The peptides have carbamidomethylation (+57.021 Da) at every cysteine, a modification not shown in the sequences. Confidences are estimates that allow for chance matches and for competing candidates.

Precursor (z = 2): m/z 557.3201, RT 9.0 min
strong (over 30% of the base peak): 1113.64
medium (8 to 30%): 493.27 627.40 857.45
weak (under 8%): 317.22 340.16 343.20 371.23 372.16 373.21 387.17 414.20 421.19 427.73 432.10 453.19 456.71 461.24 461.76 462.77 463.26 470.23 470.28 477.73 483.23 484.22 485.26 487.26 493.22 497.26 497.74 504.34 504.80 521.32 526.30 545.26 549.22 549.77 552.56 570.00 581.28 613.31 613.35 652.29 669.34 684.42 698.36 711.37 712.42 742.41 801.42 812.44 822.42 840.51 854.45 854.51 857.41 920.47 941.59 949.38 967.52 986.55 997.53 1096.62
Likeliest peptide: KKDDPNVGIK
ID confidence: 99%
Other candidates: n/a
Elemental formula: C48H84N14O16
Calculated monoisotopic mass: 1112.6190 Da
Explained intensity: 59%
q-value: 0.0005
Measured neutral mass: 1112.626 Da
Residues whose order the peaks leave open: P5-N6
Peak identities: 317.22 y3; 627.40 y6; 857.45 y8; 493.27 y9^2+; 487.26 b4; 698.36 b6; 854.45 b8; 427.73 b8^2+; 967.52 b9; 470.23 b4-NH3; 1113.64 prec

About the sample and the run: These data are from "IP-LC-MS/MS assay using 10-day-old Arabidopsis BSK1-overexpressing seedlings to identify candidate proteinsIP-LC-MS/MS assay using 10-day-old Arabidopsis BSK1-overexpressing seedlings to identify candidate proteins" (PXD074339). The sample material stems from Arabidopsis thaliana. Digestion was done with trypsin. Peptides were fragmented with CID and the spectra were recorded on timsTOF Pro.